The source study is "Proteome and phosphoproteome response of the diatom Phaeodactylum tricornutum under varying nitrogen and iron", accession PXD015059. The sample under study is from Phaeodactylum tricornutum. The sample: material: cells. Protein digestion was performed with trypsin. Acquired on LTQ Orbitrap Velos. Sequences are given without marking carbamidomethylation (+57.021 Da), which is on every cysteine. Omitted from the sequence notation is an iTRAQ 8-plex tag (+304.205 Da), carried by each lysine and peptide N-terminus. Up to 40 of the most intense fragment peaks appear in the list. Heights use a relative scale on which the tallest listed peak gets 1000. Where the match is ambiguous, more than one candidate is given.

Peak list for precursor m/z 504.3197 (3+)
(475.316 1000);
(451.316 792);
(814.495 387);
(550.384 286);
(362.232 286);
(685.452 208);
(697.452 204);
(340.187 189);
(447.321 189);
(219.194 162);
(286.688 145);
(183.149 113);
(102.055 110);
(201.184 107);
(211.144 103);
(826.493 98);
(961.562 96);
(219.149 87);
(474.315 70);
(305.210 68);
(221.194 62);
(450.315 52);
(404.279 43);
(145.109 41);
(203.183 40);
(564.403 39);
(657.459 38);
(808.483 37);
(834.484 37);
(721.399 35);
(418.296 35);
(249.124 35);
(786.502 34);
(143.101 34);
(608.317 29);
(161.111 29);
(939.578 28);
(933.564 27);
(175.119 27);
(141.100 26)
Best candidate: GIPLEFVK
Probability correct: 99%
Competing matches: none close
Mods: only the fixed ones
Elemental formula: C58[13C]14H119N15[15N]2O17
Error: -0.5 ppm
Cleavages seen: 7 of 7
Precursor neutral mass: 1509.937 Da
Residues the ladder does not order: none
Ions assigned:
(475.316 1000) (b2);
(451.316 792) (y1);
(814.495 387) (b5);
(550.384 286) (y2);
(362.232 286) (b1);
(685.452 208) (b4);
(697.452 204) (y3);
(340.187 189) (internal PLE);
(447.321 189) (a2);
(219.194 162) (unknown);
(286.688 145) (unknown);
(183.149 113) (internal IP-CO);
(102.055 110) (immonium E);
(201.184 107) (unknown);
(211.144 103) (internal IP);
(826.493 98) (y4);
(961.562 96) (b6);
(219.149 87) (unknown);
(474.315 70) (unknown);
(305.210 68) (intact tag);
(221.194 62) (unknown);
(450.315 52) (unknown);
(404.279 43) (unknown);
(145.109 41) (unknown);
(203.183 40) (unknown);
(564.403 39) (unknown);
(657.459 38) (a4);
(808.483 37) (y4-H2O);
(834.484 37) (unknown);
(721.399 35) (unknown);
(418.296 35) (unknown);
(249.124 35) (unknown);
(786.502 34) (a5);
(143.101 34) (unknown);
(608.317 29) (unknown);
(161.111 29) (unknown);
(939.578 28) (y5);
(933.564 27) (a6);
(175.119 27) (unknown);
(141.100 26) (unknown)